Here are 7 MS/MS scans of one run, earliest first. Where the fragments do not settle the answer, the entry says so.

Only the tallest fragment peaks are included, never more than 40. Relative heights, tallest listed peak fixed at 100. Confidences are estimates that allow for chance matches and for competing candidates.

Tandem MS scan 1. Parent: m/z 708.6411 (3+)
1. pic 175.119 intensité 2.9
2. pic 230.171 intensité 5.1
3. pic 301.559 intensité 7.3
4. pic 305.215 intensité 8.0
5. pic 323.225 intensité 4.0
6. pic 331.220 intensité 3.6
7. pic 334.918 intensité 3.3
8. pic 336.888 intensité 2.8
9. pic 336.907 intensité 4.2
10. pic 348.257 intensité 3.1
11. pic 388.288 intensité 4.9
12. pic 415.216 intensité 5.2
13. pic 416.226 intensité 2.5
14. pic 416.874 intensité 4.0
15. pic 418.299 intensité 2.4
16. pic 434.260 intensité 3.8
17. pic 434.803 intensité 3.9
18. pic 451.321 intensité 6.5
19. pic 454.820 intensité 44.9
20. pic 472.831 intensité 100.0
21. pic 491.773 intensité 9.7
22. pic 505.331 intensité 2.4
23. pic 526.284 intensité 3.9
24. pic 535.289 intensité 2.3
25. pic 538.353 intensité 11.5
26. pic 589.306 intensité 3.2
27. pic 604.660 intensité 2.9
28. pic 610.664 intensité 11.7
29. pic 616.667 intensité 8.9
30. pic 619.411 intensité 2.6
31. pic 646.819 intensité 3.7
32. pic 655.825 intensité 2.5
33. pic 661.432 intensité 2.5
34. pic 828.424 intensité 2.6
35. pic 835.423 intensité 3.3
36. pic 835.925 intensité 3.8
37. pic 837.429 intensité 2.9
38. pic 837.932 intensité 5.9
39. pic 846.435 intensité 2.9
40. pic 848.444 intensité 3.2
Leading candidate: [+304.2071]-LSRHS[+79.9663]DS[+79.9663]GS[+79.9663]DSK[+304.2071]
Estimated confidence: likely, 75%
Close rivals: [+304.2071]-LSRHS[+79.9663]DSGS[+79.9663]DS[+79.9663]K[+304.2071] (unlikely, 10%)
Ions assigned (first sequence): 451.32 is y1 +K[+304.2071], 538.35 is y2 +S, 418.30 is b1 +[+304.2071]-L, 505.33 is b2 +S, 661.43 is b3 +R, 331.22 is b3++, 434.26 is b5-H3PO4++, 491.77 is b6-H3PO4++, 305.22 is whole tag

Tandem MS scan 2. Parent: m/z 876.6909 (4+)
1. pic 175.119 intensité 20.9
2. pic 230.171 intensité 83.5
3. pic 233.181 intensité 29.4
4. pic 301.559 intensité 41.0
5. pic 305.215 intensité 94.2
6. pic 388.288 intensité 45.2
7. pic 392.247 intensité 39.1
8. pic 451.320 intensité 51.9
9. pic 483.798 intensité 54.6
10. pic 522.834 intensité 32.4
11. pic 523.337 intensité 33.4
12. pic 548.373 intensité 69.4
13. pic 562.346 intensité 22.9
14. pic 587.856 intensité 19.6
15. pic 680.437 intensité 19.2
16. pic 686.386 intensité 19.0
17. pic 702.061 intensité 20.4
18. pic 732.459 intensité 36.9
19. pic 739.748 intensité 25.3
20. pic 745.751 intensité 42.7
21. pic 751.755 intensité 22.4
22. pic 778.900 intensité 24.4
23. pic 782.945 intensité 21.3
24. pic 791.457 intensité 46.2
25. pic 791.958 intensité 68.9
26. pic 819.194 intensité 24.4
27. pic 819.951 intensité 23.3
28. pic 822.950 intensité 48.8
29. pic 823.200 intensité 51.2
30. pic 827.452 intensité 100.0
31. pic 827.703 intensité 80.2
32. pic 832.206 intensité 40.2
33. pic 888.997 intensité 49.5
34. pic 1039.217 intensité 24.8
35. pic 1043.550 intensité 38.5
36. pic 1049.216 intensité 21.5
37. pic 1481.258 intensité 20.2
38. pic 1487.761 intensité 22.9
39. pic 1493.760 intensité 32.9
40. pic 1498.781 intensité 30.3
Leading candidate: [+304.2071]-SGS[+79.9663]NK[+304.2071]SSYEGHPLS[+79.9663]EERRPSPK[+304.2071] at M+2
Estimated confidence: unlikely, 20%
Close rivals: [+304.2071]-SGSNK[+304.2071]SS[+79.9663]YEGHPLS[+79.9663]EERRPSPK[+304.2071] at M+2 (unlikely, 15%); [+304.2071]-SGSNK[+304.2071]S[+79.9663]SYEGHPLS[+79.9663]EERRPSPK[+304.2071] at M+2 (unlikely, 15%); [+304.2071]-SGSNK[+304.2071]SSY[+79.9663]EGHPLS[+79.9663]EERRPSPK[+304.2071] at M+2 (unlikely, 10%)
Ions assigned (first sequence): 451.32 is y1 +K[+304.2071], 548.37 is y2 +P, 732.46 is y4 +PS, 522.83 is y6++ +RR, 392.25 is b1 +[+304.2071]-S, 686.39 is y9-H3PO4++, 791.46 is y11-H3PO4++, 305.22 is whole tag, 523.34 is y6++ M+1, 791.96 is y11-H3PO4++ M+1

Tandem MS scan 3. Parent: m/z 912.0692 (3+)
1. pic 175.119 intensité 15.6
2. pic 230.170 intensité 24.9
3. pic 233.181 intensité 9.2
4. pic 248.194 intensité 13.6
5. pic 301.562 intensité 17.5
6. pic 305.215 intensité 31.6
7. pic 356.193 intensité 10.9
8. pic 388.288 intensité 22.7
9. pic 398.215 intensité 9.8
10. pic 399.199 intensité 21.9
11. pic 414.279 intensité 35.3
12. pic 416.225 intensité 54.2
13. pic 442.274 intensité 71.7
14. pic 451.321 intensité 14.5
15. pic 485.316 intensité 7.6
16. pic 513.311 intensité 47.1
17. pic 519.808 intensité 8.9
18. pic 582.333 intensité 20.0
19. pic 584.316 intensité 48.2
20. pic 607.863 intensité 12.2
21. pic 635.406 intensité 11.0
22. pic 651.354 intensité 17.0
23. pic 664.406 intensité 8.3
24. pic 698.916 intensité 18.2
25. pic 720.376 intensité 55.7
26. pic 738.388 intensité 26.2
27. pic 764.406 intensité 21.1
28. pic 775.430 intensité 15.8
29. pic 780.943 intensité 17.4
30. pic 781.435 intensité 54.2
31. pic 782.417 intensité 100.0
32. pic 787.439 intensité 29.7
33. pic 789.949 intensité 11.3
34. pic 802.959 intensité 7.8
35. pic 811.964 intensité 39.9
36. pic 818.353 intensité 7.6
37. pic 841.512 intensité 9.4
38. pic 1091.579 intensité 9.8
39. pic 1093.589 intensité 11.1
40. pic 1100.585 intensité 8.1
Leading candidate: [+304.2071]-HAS[+79.9663]S[+79.9663]S[+79.9663]PES[+79.9663]LK[+304.2071]PTPAPGSR
Estimated confidence: confident, 98%
Close rivals: none found
Ions assigned: 175.12 is y1 +R, 416.23 is y4 +PGS, 584.32 is y6 +PA, 782.42 is y8 +PT, 607.86 is y9++ +K[+304.2071], 664.41 is y10++ +L, 442.27 is b1 +[+304.2071]-H, 513.31 is b2 +A, 398.22 is y4-H2O, 399.20 is y4-NH3, 764.41 is y8-H2O, 698.92 is y11-H3PO4++, 811.96 is y13-H3PO4++, 582.33 is b3-H3PO4, 414.28 is a1, 485.32 is a2, 305.22 is whole tag

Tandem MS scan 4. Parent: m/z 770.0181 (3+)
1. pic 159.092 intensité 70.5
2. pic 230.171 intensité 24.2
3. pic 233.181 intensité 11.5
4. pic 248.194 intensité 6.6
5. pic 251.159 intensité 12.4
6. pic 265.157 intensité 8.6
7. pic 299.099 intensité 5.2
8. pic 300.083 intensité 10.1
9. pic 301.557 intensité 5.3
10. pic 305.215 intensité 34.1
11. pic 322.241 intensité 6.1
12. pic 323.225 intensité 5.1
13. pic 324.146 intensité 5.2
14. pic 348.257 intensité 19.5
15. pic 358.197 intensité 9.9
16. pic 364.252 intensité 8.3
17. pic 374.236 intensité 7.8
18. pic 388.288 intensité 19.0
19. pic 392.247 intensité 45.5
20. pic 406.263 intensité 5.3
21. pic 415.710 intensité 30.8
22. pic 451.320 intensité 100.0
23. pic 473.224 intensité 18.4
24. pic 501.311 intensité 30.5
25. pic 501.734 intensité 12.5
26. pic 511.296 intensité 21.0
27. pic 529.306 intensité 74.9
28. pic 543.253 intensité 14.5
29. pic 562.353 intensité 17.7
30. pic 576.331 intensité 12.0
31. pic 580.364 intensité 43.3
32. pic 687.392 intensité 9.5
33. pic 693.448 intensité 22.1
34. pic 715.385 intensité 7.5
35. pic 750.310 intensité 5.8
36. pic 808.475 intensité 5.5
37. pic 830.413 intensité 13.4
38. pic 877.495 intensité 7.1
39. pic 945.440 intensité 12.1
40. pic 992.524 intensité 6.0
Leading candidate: [+304.2071]-SHWDDGTNDS[+79.9663]DLEK[+304.2071] at M+1
Estimated confidence: possible, 55%
Close rivals: [+304.2071]-SHWDDGT[+79.9663]NDSDLEK[+304.2071] at M+1 (unlikely, 35%); [+304.2071]-SHWDDGT[+79.9663]N[+0.9840]DSDLEK[+304.2071] (unlikely, 5%)
Ions assigned (first sequence): 451.32 is y1 +K[+304.2071], 580.36 is y2 +E, 693.45 is y3 +L, 808.48 is y4 +D, 392.25 is b1 +[+304.2071]-S, 529.31 is b2 +H, 265.16 is b2++, 715.39 is b3 +W, 358.20 is b3++, 830.41 is b4 +D, 415.71 is b4++, 945.44 is b5 +D, 473.22 is b5++, 501.73 is b6++ +G, 562.35 is y2-H2O, 877.50 is y5-H3PO4, 992.52 is y6-H3PO4, 511.30 is b2-H2O, 543.25 is b7-H2O++, 364.25 is a1, 501.31 is a2, 687.39 is a3, 324.15 is internal HW, 159.09 is Imm-W, 305.22 is whole tag

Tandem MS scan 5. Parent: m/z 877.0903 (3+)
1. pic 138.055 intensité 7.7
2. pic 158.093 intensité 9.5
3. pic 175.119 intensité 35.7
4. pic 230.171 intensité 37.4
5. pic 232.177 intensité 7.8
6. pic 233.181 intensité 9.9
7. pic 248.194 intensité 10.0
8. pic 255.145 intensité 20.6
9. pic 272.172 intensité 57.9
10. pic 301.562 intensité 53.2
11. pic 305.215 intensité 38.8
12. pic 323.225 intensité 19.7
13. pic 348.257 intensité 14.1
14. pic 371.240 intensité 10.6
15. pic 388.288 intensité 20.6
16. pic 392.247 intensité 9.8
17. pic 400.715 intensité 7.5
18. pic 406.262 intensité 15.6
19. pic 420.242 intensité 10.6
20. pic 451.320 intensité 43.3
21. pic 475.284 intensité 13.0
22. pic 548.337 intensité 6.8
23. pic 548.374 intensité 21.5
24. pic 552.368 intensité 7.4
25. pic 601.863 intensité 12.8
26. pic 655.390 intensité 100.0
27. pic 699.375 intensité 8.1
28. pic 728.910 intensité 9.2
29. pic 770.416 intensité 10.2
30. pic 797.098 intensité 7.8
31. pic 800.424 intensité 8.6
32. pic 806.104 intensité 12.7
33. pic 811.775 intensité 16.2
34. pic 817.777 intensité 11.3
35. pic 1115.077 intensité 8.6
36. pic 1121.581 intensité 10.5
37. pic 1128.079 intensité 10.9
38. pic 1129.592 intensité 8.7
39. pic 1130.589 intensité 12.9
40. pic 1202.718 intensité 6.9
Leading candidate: [+304.2071]-TS[+79.9663]QNT[+79.9663]VESDK[+304.2071]DGNLVPR at M+1
Estimated confidence: possible, 45%
Close rivals: [+304.2071]-TS[+79.9663]QNTVES[+79.9663]DK[+304.2071]DGNLVPR at M+1 (unlikely, 35%); [+304.2071]-TSQNT[+79.9663]VES[+79.9663]DK[+304.2071]DGNLVPR at M+1 (unlikely, 10%)
Ions assigned (first sequence): 175.12 is y1 +R, 272.17 is y2 +P, 371.24 is y3 +V, 655.39 is y6 +GNL, 770.42 is y7 +D, 1202.72 is y8 +K[+304.2071], 601.86 is y8++, 406.26 is b1 +[+304.2071]-T, 158.09 is y1-NH3, 255.15 is y2-NH3, 475.28 is b2-H3PO4, 305.22 is whole tag

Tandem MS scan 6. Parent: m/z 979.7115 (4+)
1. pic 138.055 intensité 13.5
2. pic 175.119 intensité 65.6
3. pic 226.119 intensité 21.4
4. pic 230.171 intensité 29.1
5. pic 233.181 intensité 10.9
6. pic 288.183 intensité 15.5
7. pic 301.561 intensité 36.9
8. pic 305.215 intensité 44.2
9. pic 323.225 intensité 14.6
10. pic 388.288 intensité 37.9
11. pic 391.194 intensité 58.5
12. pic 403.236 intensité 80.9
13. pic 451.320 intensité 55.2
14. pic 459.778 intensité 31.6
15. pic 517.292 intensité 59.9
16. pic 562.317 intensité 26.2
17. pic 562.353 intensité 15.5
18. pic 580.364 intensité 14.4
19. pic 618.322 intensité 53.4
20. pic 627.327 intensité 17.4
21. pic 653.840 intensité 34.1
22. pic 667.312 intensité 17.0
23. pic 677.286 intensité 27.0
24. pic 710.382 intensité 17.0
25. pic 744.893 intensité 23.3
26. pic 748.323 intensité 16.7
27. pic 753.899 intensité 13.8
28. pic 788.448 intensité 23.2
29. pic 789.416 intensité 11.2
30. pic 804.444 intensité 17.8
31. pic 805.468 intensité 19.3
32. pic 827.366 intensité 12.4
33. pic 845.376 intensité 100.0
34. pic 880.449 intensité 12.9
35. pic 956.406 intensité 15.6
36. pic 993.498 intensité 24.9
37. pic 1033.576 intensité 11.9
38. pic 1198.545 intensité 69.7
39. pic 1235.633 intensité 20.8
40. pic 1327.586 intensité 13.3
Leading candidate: [+304.2071]-NRFT[+79.9663]IDSDAISASS[+79.9663]PEK[+304.2071]EPQQPAGGGDTDR at M+1
Estimated confidence: probable, 85%
Close rivals: [+304.2071]-NRFT[+79.9663]IDSDAISAS[+79.9663]SPEK[+304.2071]EPQQPAGGGDTDR at M+1 (unlikely, 10%)
Ions assigned (first sequence): 175.12 is y1 +R, 391.19 is y3 +TD, 677.29 is y7, 748.32 is y8 +A, 845.38 is y9 +P, 1198.55 is y12 +PQQ, 1327.59 is y13 +E, 880.45 is y14++ +K[+304.2071], 993.50 is y16++ +PE, 288.18 is b2++ +[+304.2071]-NR, 667.31 is b8++, 827.37 is y9-H2O, 956.41 is y10-NH3, 805.47 is b4-H3PO4, 403.24 is b4-H3PO4++, 459.78 is b5-H3PO4++, 1033.58 is b6-H3PO4, 517.29 is b6-H3PO4++, 1235.63 is b8-H3PO4, 618.32 is b8-H3PO4++, 653.84 is b9-H3PO4++, 710.38 is b10-H3PO4++, 753.90 is b11-H3PO4++, 789.42 is b12-H3PO4++, 226.12 is internal PQ, 562.35 is internal EK[+304.2071], 788.45 is internal PEK[+304.2071]E, 305.22 is whole tag

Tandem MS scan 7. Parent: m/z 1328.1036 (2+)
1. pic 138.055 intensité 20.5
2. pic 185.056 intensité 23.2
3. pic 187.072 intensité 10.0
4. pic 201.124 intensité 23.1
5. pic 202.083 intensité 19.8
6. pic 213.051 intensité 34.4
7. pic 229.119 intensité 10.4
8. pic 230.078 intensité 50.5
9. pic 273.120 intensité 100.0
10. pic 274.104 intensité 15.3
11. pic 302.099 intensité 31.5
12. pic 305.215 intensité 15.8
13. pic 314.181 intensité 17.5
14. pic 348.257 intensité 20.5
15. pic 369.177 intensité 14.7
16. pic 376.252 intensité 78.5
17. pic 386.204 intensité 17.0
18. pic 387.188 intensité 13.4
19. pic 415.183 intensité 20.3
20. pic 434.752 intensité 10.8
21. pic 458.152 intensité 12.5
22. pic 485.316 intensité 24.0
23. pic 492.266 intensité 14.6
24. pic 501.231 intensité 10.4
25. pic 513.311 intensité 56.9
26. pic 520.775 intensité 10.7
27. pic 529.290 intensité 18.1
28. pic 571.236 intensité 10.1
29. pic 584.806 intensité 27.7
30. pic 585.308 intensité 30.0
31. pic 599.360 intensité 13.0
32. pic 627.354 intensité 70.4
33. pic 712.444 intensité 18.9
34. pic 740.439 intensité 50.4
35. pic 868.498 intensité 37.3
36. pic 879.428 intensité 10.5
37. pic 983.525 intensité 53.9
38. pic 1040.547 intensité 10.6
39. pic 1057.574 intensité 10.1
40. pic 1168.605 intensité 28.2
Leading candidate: [+304.2071]-AHNLQDGQLSDTGDLGEDIAS[+79.9663]N at M+1
Estimated confidence: probable, 90%
Close rivals: none found
Ions assigned: 376.25 is b1 +[+304.2071]-A, 513.31 is b2 +H, 627.35 is b3 +N, 740.44 is b4 +L, 868.50 is b5 +Q, 983.53 is b6 +D, 1040.55 is b7 +G, 1168.61 is b8 +Q, 202.08 is y2-H3PO4, 273.12 is y3-H3PO4, 386.20 is y4-H3PO4, 501.23 is y5-H3PO4, 348.26 is a1, 485.32 is a2, 599.36 is a3, 712.44 is a4, 187.07 is internal GE, 201.12 is internal LS, 229.12 is internal DL, 274.10 is internal DTG, 302.10 is internal GED, 387.19 is internal TGDL, 415.18 is internal DLGE, 305.22 is whole tag

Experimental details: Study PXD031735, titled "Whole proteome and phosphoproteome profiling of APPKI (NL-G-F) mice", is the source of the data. The biological material was derived from Mus musculus. Experimental condition: material: brain. Proteins were digested with trypsin. Instrument: Q Exactive HF (fragmentation by HCD).